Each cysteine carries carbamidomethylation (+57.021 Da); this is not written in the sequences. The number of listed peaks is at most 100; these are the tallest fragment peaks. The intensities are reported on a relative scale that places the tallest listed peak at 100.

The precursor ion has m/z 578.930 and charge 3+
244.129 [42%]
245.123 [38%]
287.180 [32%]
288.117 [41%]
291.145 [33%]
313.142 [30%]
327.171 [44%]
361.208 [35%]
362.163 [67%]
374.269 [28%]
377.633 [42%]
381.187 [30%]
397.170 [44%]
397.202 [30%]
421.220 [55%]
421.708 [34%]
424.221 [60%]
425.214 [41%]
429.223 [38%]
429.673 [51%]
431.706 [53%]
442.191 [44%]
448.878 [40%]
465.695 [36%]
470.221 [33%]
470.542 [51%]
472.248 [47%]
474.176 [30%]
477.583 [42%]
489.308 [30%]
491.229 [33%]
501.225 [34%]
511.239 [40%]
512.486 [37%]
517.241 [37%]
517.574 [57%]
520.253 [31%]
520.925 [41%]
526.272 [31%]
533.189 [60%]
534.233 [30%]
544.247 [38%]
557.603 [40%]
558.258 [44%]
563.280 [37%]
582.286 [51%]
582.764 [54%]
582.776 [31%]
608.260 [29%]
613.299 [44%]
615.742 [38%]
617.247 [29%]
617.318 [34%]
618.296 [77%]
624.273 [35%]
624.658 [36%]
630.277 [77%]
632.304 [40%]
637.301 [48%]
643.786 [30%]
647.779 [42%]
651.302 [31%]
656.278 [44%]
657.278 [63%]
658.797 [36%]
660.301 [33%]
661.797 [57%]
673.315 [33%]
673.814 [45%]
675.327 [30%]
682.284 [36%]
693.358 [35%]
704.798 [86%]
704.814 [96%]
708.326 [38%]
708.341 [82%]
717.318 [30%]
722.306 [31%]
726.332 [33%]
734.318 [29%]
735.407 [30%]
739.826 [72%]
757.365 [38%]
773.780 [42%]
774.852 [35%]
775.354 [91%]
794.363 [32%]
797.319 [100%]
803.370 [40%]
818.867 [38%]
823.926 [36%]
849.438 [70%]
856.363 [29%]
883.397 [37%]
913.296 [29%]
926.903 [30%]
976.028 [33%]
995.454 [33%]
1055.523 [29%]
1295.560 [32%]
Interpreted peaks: 361.21 is y3, 489.31 is y4, 849.44 is y8, 425.21 is y8++, 618.30 is y11++, 661.80 is y12++, 726.33 is y13++, 774.85 is y14++, 717.32 is y13-H2O++
First choice: VSPESQEEGTSDKKVD (0.90)
Mods: none
Elemental formula: C70H115N19O32
Monoisotopic mass: 1733.7956 Da
Matched intensity: 10%
Backbone bonds with an ion: 7 of 15
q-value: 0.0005
Precursor neutral mass: 1733.768 Da
Residues the ladder does not order: V1-S2, Q6-E8, G9-D12, K14-D16

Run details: Sample source (organism): Mus musculus. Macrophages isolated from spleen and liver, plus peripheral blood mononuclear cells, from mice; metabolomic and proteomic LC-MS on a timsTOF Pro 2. Recorded for this sample: material: spleen macrophages; health: beta-thalassemia; genotype: Hbbth3/+ (heterozygous beta1/beta2 globin deletion). enzyme=trypsin. MS instrument: timsTOF Pro 2.